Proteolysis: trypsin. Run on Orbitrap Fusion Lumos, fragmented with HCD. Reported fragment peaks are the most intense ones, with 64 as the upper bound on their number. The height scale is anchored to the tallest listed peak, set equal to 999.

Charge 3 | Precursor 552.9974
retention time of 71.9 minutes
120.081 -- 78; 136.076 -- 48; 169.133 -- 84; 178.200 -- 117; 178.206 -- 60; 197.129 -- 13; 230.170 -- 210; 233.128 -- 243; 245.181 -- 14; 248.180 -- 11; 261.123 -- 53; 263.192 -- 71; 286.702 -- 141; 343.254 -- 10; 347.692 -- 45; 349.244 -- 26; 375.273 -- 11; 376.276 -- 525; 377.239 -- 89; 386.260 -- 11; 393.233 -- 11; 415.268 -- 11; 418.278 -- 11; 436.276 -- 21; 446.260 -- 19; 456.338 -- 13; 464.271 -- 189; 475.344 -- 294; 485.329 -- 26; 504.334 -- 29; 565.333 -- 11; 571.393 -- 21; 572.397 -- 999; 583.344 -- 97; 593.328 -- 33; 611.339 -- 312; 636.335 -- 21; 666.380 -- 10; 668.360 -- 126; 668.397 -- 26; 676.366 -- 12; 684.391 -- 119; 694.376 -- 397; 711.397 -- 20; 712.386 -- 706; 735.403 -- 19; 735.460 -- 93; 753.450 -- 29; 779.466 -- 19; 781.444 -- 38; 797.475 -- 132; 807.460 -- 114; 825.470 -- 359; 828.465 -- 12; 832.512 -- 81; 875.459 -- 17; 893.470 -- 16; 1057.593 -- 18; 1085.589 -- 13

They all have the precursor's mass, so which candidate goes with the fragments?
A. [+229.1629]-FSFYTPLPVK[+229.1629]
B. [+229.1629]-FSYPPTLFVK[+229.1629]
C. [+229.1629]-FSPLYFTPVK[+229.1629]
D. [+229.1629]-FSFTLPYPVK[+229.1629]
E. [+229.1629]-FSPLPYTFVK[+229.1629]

[+229.1629]-FSFTLPYPVK[+229.1629], choice D. The b and y ion matches total 9 for A, 4 for B, 7 for C, 12 for D and 4 for E.

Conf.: near certain, 99%
Fragment ions: 120.081 imm(F); 136.076 imm(Y); 169.133 internal PV-CO; 197.129 internal PV; 230.170 cleaved tag; 233.128 internal PY-CO; 261.123 internal PY; 286.702 y3 2+; 349.244 a1; 376.276 y1; 377.239 b1; 436.276 a2; 446.260 b2-H2O; 464.271 b2; 475.344 y2; 572.397 y3; 583.344 a3; 593.328 b3-H2O; 611.339 b3; 684.391 a4; 694.376 b4-H2O; 712.386 b4; 735.460 y4; 797.475 a5; 807.460 b5-H2O; 825.470 b5; 832.512 y5; 1057.593 a7; 1085.589 b7